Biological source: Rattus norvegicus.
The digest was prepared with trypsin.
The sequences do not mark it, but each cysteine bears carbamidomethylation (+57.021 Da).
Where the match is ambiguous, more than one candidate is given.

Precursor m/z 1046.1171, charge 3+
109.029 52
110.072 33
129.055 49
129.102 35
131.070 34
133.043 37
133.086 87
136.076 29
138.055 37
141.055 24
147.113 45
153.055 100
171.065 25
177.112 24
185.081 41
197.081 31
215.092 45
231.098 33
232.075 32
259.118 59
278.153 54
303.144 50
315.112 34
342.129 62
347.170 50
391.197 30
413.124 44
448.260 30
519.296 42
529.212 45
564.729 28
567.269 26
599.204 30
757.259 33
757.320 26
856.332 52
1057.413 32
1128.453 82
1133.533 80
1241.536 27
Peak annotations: {"147.113": "y1", "278.153": "y2", "448.260": "y4", "519.296": "y5", "1133.533": "y10", "567.269": "y10++", "413.124": "b3", "599.204": "b4", "1057.413": "b10", "529.212": "b10++", "1128.453": "b11", "564.729": "b11++", "1241.536": "b12", "129.102": "y1-H2O", "133.043": "a1", "231.098": "internal TE", "232.075": "internal AC", "342.129": "internal PED", "110.072": "imm(H)"}
Candidate: CDHWSAVSGGALACATEETPEDCIAAVMK [fairly high]
Chemical formula: C129H202N36O47S4
Theoretical neutral mass: 3135.3406 Da
Mass error: -3.5 ppm
Share of listed intensity explained: 47%
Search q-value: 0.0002
Observed mass: 3135.329 Da